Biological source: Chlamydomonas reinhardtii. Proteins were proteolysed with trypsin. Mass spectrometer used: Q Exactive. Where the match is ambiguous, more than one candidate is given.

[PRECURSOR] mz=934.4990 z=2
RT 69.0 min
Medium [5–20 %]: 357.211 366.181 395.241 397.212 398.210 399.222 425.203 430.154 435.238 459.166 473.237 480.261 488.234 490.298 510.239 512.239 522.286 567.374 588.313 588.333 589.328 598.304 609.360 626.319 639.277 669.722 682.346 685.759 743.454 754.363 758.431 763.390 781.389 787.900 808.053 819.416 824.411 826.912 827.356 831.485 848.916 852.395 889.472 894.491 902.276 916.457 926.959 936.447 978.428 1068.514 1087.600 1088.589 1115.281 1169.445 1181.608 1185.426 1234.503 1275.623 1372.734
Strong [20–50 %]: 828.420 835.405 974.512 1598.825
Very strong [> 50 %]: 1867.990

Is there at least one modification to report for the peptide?
No, none.

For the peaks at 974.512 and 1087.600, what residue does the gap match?
Spacing 113.088 -> leucine or isoleucine (L/I), residue mass 113.084.

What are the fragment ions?
p 1867.990
y14 1598.825
y8 974.512
y15++ 828.420
b9 894.491
y6 758.431
b7 682.346
b8-H2O 763.390
int. LGPE 397.212
int. PEGEV 512.239
y4 588.333
y9 1087.600
y15-H2O++ 819.416
b12 1181.608
y12 1372.734

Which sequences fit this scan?
VLGPEGEVLSEAVWQVR
Posterior probability: 0.99

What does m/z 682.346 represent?
The signal at m/z 682.346 is annotated b7: the first 7 residues (VLGPEGE), charge 1+.

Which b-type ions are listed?
b7, b9 and b12.

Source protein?
Fumarylacetoacetase-like C-terminal domain-containing protein (CHLRE_12g549450v5, A0A2K3D692), residues 188 to 204.